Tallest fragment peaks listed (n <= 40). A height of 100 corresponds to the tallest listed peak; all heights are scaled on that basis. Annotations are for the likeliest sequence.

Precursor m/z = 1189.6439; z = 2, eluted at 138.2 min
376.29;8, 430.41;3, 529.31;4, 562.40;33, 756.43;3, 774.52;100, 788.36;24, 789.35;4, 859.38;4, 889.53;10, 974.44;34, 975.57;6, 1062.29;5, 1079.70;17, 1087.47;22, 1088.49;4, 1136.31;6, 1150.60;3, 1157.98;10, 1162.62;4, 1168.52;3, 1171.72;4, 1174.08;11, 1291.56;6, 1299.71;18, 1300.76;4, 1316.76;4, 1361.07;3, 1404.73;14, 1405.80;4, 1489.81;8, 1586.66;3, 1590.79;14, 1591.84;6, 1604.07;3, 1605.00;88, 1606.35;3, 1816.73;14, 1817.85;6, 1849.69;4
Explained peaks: 376.29 = y1 | 562.40 = y3 | 774.52 = y5 | 889.53 = y6 | 1079.70 = y7 | 1291.56 = y9 | 1404.73 = y10 | 1590.79 = y12 | 430.41 = b2 | 529.31 = b3 | 788.36 = b6 | 859.38 = b7 | 974.44 = b8 | 1087.47 = b9 | 1299.71 = b11 | 1489.81 = b12 | 1605.00 = b13 | 1816.73 = b15 | 756.43 = y5-H2O | 1168.52 = b10-H2O | 1586.66 = b13-H2O | 789.35 = b6 iso1 | 975.57 = b8 iso1 | 1088.49 = b9 iso1 | 1300.76 = b11 iso1 | 1405.80 = y10 iso1 | 1591.84 = y12 iso1 | 1817.85 = b15 iso1
Potential peptides:
1. [TMT6plex]-ISVGSDADLVIW[Trp->Kynurenin]DPDSVK[TMT6plex], highly likely
Modified residues: a TMT 6/10/11-plex tag on the N-terminus, oxidation to kynurenine on W12 and a TMT 6/10/11-plex tag on K18 | Mass error: -2.1 ppm | Matched intensity: 89% | Bonds covered: 11 of 17 | Protein match: Dihydropyrimidinase-related protein 2 (Dpysl2, O08553) | Observed mass: 2377.273 Da | Stretches of unproven order: I1-S2, G4-D6, V10-I11, P14-D15, S16-V17

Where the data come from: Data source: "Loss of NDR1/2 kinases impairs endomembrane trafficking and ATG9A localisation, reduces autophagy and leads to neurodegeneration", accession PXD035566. organism=Mus musculus. The sample: strain: C57BL/6J background; material: hippocampus; time: postnatal day 20; extract: total proteome (phospho-enrichment flow-through), high-pH reversed-phase fraction; tmt mix: 5 control and 5 Ndr1/2 double knockout hippocampi; fraction: high-pH fraction 4. Digested with trypsin. How were the spectra acquired? On Orbitrap Eclipse, using CID. MS2 resolution: low (0.5 m/z tolerance).